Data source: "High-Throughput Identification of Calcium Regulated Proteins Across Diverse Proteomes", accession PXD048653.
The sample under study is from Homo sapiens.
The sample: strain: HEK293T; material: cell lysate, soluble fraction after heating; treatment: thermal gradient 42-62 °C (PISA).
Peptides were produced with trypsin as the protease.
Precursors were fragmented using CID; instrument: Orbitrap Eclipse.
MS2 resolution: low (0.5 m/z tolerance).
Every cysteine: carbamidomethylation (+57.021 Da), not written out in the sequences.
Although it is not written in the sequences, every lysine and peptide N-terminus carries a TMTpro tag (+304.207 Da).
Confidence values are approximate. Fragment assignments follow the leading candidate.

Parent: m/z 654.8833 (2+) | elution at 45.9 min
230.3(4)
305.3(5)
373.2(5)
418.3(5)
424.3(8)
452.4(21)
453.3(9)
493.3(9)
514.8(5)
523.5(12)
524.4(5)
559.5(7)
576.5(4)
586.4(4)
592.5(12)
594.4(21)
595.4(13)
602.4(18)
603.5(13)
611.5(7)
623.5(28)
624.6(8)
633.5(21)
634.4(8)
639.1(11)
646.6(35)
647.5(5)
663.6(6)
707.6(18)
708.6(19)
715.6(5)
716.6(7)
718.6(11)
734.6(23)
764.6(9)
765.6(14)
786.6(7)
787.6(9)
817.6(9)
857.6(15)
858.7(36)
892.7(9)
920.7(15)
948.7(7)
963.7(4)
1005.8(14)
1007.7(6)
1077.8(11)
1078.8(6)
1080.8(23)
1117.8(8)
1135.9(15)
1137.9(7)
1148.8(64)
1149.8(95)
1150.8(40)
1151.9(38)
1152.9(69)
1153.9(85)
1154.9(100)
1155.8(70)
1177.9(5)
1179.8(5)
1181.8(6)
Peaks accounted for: 602.4 -> y6; 715.6 -> y7; 786.6 -> y8; 857.6 -> y9; 452.4 -> b1; 523.5 -> b2; 594.4 -> b3; 707.6 -> b4; 764.6 -> b5; 576.5 -> b3-H2O; 424.3 -> a1; 453.3 -> b1 13C; 524.4 -> b2 13C
Top candidate: FAAIGPTTAR [90%]
Mods: only the fixed ones; Elemental formula: C53[13C]7H98N14[15N]2O16; Calculated monoisotopic mass: 1307.7522 Da; Bond coverage: 5 of 9; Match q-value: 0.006; From protein: Uroporphyrinogen-III synthase (Mgu, P10746); Position in protein: 221-230; Neutral mass: 1307.752 Da; Stretches of unproven order: P6-R10